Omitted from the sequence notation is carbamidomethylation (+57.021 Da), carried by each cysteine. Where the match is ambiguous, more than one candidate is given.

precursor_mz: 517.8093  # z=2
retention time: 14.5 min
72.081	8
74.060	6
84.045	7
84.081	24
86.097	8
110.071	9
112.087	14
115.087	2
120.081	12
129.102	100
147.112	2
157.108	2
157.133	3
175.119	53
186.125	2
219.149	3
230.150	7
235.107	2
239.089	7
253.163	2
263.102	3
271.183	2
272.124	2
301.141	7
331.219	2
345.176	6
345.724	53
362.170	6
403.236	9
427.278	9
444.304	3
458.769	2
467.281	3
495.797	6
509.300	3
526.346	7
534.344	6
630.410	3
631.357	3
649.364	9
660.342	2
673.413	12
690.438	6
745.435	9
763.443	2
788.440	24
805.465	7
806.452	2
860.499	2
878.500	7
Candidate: TKDFVIRR - almost certain, 99%
Modified residues: none | Chemical formula: C46H79N15O12 | Mass error: +0.8 ppm | Intensity explained: 60% | Observed mass: 1033.604 Da
What each peak is: V immonium at 72.08, a1 at 74.06, K-NH3 immonium at 84.08, L/I immonium at 86.10, R-NH3 immonium at 112.09, F immonium at 120.08, y1-H2O at 157.11, y1 at 175.12, b2 at 230.15, internal DF-CO at 235.11, internal DF at 263.10, y2 at 331.22, b3 at 345.18, y5 2+ at 345.72, internal DFV at 362.17, y6 2+ at 403.24, y3-NH3 at 427.28, y3 at 444.30, y7-NH3 2+ at 458.77, y7 2+ at 467.28, p-NH3 2+ at 509.30, y4-NH3 at 526.35, y5-NH3 at 673.41, y5 at 690.44, y6-NH3 at 788.44, y6 at 805.47, b7 at 860.50

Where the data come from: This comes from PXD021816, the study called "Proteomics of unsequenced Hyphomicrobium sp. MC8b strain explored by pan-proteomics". The sample was sourced from Hyphomicrobium sp. MC8b. Experimental condition: strain: MC8b; material: cells; medium: mineral minimal medium; time: exponential phase; genome: PRJEB40967. Enzyme: trypsin. Mass spectrometer used: Q Exactive HF.